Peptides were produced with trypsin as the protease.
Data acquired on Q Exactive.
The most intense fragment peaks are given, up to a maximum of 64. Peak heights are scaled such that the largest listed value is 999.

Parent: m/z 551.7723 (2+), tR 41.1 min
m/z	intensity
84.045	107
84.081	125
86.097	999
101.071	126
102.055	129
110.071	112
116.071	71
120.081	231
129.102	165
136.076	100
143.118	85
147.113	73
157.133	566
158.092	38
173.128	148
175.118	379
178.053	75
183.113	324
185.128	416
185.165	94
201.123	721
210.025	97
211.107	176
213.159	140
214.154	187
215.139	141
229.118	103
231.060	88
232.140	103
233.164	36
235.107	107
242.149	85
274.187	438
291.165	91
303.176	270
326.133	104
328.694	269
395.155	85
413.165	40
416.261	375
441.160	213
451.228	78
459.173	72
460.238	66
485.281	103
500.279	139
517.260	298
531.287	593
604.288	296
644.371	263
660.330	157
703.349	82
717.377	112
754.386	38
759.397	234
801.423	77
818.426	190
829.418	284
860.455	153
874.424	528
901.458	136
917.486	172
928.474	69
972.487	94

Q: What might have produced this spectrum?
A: EVDDLDIAGR - 99%

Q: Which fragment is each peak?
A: 175.118 y1 +R, 232.140 y2 +G, 303.176 y3 +A, 416.261 y4 +I, 531.287 y5 +D, 644.371 y6 +L, 759.397 y7 +D, 874.424 y8 +D, 229.118 b2 +EV, 459.173 b4 +DD, 158.092 y1-NH3, 211.107 b2-H2O, 326.133 b3-H2O, 441.160 b4-H2O, 102.055 a1, 201.123 a2, 157.133 internal IA-CO, 185.128 internal IA, 231.060 internal DD, 242.149 internal IAG, 84.045 Imm-E-H2O, 86.097 Imm-L/I

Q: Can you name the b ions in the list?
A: b2 and b4.

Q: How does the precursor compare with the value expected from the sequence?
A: The error is -0.2 ppm relative to the theoretical m/z of 551.7724.